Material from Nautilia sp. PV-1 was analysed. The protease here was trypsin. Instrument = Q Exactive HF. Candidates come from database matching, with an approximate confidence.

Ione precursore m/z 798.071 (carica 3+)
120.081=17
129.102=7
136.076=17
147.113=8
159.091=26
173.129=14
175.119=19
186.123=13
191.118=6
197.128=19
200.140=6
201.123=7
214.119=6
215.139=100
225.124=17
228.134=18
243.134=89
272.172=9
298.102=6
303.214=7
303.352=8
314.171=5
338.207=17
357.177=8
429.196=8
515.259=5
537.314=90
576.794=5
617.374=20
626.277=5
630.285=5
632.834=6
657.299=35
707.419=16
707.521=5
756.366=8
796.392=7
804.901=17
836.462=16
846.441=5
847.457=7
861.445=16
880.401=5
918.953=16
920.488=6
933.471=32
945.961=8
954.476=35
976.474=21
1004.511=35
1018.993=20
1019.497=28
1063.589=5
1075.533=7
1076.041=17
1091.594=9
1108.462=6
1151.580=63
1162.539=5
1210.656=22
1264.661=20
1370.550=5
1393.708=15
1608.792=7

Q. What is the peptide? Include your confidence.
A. ELLEADINTEIFASNDSLNKR
Conf.: firm

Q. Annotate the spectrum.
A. 120.081 -> F immonium, 173.129 -> int SL-CO, 175.119 -> y1, 200.140 -> int IN-CO, 201.123 -> int SL, 215.139 -> a2, 225.124 -> b2-H2O, 228.134 -> int IN, 243.134 -> b2, 303.214 -> y2, 314.171 -> int LEA, 338.207 -> b3-H2O, 429.196 -> int LEAD, 617.374 -> y5, 632.834 -> y11 2+, 796.392 -> y14-NH3 2+, 804.901 -> y14 2+, 846.441 -> y7, 861.445 -> y15 2+, 918.953 -> y16 2+, 933.471 -> y8, 945.961 -> y17-NH3 2+, 954.476 -> y17 2+, 1004.511 -> y9, 1018.993 -> y18 2+, 1019.497 -> y18 2+ iso1, 1075.533 -> y19 2+, 1076.041 -> y19 2+ iso1, 1151.580 -> y10, 1264.661 -> y11, 1393.708 -> y12, 1608.792 -> y14